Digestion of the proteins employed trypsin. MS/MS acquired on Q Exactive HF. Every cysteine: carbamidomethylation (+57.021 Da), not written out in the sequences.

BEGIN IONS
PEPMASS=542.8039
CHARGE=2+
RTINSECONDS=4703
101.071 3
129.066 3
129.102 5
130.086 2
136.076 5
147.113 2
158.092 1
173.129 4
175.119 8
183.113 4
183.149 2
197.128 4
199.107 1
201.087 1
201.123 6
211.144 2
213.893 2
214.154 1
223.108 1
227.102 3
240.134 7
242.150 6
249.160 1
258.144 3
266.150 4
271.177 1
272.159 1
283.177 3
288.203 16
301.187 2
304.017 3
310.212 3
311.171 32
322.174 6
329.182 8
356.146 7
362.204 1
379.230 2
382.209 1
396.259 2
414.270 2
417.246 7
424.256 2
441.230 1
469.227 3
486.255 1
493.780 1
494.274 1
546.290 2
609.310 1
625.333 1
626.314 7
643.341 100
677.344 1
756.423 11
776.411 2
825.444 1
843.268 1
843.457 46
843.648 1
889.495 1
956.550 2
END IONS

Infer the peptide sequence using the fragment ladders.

A neutral mass of 1083.593 Da follows from the precursor at m/z 542.8039 with charge 2+.

y series, reading in from the C-terminus, initial value water plus a proton (19.018):
y1 175.119: +156.101 = R
y2 288.203: +113.084 = L/I
y3 417.246: +129.043 = E
y4 546.290: +129.044 = E
y5 643.341: +97.051 = P
y6 756.423: +113.082 = L/I
y7 843.457: +87.034 = S
y8 956.550: +113.093 = L/I
End of the y ladder to MH+: 128.05 = a gap (could be Q, or A + G, in either order)

b series, reading in from the N-terminus, initial value a proton (1.007):
b? 129.066: +128.059 = a gap (could be Q, or A + G, in either order)
b? 242.150: +113.084 = L/I
b? 329.182: +87.032 = S

Reading, N- to C-terminus: [128.059]LSLPEELR (unresolved stretches are given as masses). I and L are not distinguished.

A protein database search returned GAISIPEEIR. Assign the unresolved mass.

128.059 Da is GA, whose residues add up to 128.059.
Total: 1083.592 Da calculated, 1083.593 Da from the precursor.

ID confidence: 99%
Ion assignments: 101.071 is a2+ | 129.066 is b2+ | 158.092 is y1-NH3+ | 173.129 is internal IS-CO | 175.119 is y1+ | 183.113 is internal IS-H2O | 183.149 is internal IP-CO | 199.107 is internal PE-CO | 201.123 is internal IS | 211.144 is internal IP | 214.154 is a3+ | 227.102 is internal PE | 242.150 is b3+ | 271.177 is y2-NH3+ | 272.159 is internal AIS | 288.203 is y2+ | 301.187 is a4+ | 311.171 is b4-H2O+ | 322.174 is y5++ | 329.182 is b4+ | 356.146 is internal PEE | 417.246 is y3+ | 424.256 is b5-H2O+ | 469.227 is internal IPEE | 546.290 is y4+ | 625.333 is y5-H2O+ | 626.314 is y5-NH3+ | 643.341 is y5+ | 756.423 is y6+ | 825.444 is y7-H2O+ | 843.457 is y7+ | 956.550 is y8+